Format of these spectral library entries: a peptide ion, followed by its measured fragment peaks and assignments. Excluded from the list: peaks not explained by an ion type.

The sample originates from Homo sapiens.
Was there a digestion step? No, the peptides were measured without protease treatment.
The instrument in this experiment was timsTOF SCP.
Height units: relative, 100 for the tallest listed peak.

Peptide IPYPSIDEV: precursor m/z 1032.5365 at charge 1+
362.16 8 y3
413.20 4 int PSID
445.21 7 int PYPS
457.23 3 y4-H2O
471.26 3 b4
542.25 12 int PSIDE
558.29 21 b5
562.26 5 y5
641.33 3 y6-H2O
653.37 3 b6-H2O
659.33 100 y6
673.32 6 int PYPSID
786.41 15 b7
804.37 15 y7-H2O
822.39 27 y7
887.45 16 a8
897.44 4 b8-H2O
915.43 15 b8
919.45 17 y8
How sure: very high

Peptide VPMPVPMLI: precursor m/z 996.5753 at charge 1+
294.18 3 int PVP
326.16 3 int PMP
328.17 16 b3
342.19 14 int PML
397.23 4 a4
425.22 34 b4
473.28 69 y4
496.30 31 a5
522.27 3 int PMPVP
524.29 100 b5
538.31 27 int PVPML
572.35 2 y5
621.35 3 b6
669.40 75 y6
752.38 20 b7
800.45 5 y7
865.47 14 b8
897.50 14 y8
978.55 4 precursor-H2O
How sure: very high

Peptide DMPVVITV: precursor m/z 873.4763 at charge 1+
219.08 4 a2
247.08 4 b2
296.20 45 int PVV
314.21 5 y3-H2O
332.23 4 y3
344.13 34 b3
409.28 22 int PVVI
413.28 4 y4-H2O
415.20 17 a4
431.29 5 y4
443.20 100 b4
510.33 7 int PVVIT
514.27 16 a5
542.27 100 b5
627.41 42 y6
655.35 17 b6
738.39 7 b7-H2O
756.39 11 b7
How sure: very high

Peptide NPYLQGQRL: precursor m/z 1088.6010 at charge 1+
288.21 4 y2
375.17 24 b3
456.25 4 y4-NH3
473.28 16 y4
488.25 14 b4
502.27 12 int PYLQ
584.32 18 y5-NH3
588.32 18 a5
599.28 8 b5-NH3
616.31 22 b5
656.30 4 b6-NH3
673.32 5 b6
687.34 4 int PYLQGQ
697.40 14 y6-NH3
714.43 9 y6
784.36 5 b7-NH3
801.39 11 b7
877.49 23 y7
940.47 24 b8-NH3
974.54 6 y8
1070.59 26 precursor-H2O
1071.58 100 precursor-NH3
How sure: very high

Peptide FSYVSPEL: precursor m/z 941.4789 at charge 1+
296.12 5 int SPE-H2O
314.13 4 int SPE
358.20 100 y3
398.17 22 b3
437.20 9 int SYVS
445.23 51 y4
469.25 26 a4
497.24 28 b4
544.30 8 y5
566.26 32 b5-H2O
584.27 55 b5
663.32 9 b6-H2O
681.32 16 b6
707.36 12 y6
923.44 13 precursor-H2O
How sure: very high